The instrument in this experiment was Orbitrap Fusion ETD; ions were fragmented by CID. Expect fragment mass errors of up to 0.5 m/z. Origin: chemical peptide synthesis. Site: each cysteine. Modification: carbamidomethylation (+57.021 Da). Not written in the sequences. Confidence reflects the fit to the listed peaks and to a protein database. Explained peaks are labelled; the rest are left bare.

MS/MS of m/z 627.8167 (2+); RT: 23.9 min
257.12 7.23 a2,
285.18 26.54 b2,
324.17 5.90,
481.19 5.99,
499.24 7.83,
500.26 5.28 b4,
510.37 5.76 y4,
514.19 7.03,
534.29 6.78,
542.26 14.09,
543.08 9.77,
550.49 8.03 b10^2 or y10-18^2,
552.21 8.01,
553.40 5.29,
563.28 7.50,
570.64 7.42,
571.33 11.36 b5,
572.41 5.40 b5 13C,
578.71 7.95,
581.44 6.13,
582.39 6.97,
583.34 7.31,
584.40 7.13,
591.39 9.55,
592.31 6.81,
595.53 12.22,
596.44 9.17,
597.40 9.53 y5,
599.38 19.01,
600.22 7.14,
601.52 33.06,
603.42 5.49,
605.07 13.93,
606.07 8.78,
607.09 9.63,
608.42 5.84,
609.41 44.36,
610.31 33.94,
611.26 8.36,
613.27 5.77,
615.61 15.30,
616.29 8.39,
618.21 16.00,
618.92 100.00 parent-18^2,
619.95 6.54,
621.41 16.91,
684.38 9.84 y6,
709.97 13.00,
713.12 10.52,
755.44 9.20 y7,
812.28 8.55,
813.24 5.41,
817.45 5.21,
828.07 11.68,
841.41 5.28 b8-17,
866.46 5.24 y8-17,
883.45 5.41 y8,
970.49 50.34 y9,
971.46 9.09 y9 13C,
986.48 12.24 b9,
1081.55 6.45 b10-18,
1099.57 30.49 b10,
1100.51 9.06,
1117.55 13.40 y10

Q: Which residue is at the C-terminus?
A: Histidine, i.e. H.

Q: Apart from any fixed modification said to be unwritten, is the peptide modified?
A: No, none.

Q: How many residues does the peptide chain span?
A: The peptide is 11 residues long.

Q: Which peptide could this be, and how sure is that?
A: HFSQASSLQLH
Confidence in the match: high